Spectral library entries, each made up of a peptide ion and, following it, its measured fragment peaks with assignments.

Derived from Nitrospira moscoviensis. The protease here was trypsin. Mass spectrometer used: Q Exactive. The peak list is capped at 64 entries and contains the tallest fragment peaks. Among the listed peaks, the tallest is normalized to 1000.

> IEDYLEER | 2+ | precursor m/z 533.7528
84.044:16 immonium E-H2O
84.081:63
86.096:1000 immonium L/I
88.405:15
89.033:16
91.057:39
96.940:25
101.395:16
102.055:57 immonium E
129.065:31
129.101:25
130.085:33
136.075:47 immonium Y
143.693:16
147.112:34
149.044:29
153.599:17
158.092:30 y1-NH3
167.054:171
175.118:121 y1
196.144:60
197.128:25
209.064:24
214.153:27
215.137:249 a2
221.083:77
224.138:20
225.041:174
227.020:23
239.093:334
239.377:15
243.133:85 b2
247.125:17
251.101:23 internal DY-CO
258.144:21
259.365:17
270.145:18
279.096:25 internal DY
295.101:26
299.059:110
301.970:19
304.160:139 y2
358.157:29 b3
372.052:20
398.164:22
408.135:20 internal EDY
423.198:18
433.201:53 y3
462.182:19
479.829:18
546.282:63 y4
564.564:18
629.317:32
709.345:126 y5
824.377:193 y6
953.402:75 y7
1022.831:24
1036.139:22
Est. probability: 0.99

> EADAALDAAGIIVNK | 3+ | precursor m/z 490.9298
102.055:182 a1
103.039:130
115.086:95 internal AA-CO
120.081:125
129.102:521 y1-H2O
136.075:222
143.081:143 internal AA
143.117:178
147.112:375 y1
155.081:164
157.134:168 internal AL-CO
159.075:164 internal AD-CO
170.182:95
173.091:101 a2
175.118:256
185.128:125 internal AL
185.164:171
187.071:247 internal AD
201.121:121 internal LD-CO
209.057:145
214.118:123 internal VN
221.635:127
226.117:262
229.117:128 internal LD
242.149:189 internal AGI
244.128:133 y2-NH3
258.107:241 internal ADA
261.154:1000 y2
283.135:110
284.195:344 internal GII
298.102:315 b3-H2O
300.153:135 internal ALD
304.160:170
315.128:120 internal DAAG
327.203:109 internal IVN
329.141:187 internal ADAA
341.144:215
360.222:762 y3
369.137:582 b4-H2O
371.189:127 internal DAAL
387.150:150 b4
419.991:171
420.991:188
440.174:476 b5-H2O
458.184:319 b5
470.364:111
473.302:582 y4
475.196:106
553.257:114 b6-H2O
586.391:145 y5
643.405:429 y6
686.282:173 b7
687.306:128
714.443:266 y7
758.173:118
785.490:108 y8
Est. probability: 0.99